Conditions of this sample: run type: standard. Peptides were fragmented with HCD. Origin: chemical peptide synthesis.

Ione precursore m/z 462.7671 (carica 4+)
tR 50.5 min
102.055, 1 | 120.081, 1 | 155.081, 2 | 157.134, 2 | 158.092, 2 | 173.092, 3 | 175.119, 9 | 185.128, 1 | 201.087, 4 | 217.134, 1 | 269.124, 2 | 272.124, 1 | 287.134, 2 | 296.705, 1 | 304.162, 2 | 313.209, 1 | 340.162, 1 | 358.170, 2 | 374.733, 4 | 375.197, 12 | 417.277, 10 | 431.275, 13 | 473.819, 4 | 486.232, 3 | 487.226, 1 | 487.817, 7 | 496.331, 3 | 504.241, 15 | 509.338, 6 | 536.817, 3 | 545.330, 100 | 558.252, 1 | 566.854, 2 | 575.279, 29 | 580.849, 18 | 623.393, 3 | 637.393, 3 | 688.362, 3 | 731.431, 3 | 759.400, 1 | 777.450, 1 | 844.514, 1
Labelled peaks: b10(2+) at 545.330, y5 at 575.279, b11(2+) at 580.849, y4 at 504.241, b8(2+) at 431.275, y3 at 375.197, y1 at 175.119, b9(2+) at 487.817, internal AE at 201.087, b7(2+) at 374.733, b10-NH3(2+) at 536.817, y6 at 688.362, internal AE-CO at 173.092, b7-NH3 at 731.431, b12(2+) at 637.393, y4-H2O at 486.232, y2-NH3 at 287.134, y3-NH3 at 358.170, y2 at 304.162, y1-NH3 at 158.092, internal LA-CO at 157.134, b2 at 313.209, imm(E) at 102.055, b8-NH3 at 844.514, internal LA at 185.128, y7 at 759.400, internal AEA at 272.124, y5-NH3 at 558.252
Top hit: RRPPLAGLLDALAEAER
Chance of being right: 99%
Alternative assignments: n/a
Mods: none | Molecular formula: C80H138N26O24 | Theoretical neutral mass: 1847.0377 Da | Precursor error: +0.8 ppm | Matched intensity: 86% | Bonds covered: 11 of 16